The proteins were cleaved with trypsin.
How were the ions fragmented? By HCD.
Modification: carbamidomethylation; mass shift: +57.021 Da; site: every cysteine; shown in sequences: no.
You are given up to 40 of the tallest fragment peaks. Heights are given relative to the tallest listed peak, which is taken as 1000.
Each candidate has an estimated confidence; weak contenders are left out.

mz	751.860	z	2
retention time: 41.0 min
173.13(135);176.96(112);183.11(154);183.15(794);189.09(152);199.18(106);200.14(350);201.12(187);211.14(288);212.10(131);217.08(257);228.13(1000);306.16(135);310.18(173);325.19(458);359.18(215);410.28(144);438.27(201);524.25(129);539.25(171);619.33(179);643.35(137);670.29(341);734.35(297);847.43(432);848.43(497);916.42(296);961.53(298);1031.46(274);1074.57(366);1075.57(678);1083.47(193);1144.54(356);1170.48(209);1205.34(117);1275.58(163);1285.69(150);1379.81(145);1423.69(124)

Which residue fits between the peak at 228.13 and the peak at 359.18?
Delta = 131.05; match: methionine (M) (residue mass 131.04).

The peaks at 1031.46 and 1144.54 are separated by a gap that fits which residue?
The peaks are 113.08 apart, matching leucine or isoleucine (L/I) with residue mass 113.08.

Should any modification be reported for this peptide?
Modifications to report: none.

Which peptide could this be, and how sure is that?
INMLDFVMNDYK
Confidence: 99%
Close rivals: n/a

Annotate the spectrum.
- 310.18: y2
- 539.25: y4
- 670.29: y5
- 916.42: y7
- 1031.46: y8
- 1144.54: y9
- 1275.58: y10
- 228.13: b2
- 359.18: b3
- 734.35: b6
- 200.14: a2

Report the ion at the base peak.
The ion at m/z 228.13 is b2, corresponding to the first 2 residues (IN), charge 1+.

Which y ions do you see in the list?
y2, y4, y5, y7, y8, y9 and y10.

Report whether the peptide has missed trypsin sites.
Count: 0.

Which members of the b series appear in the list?
b2, b3 and b6.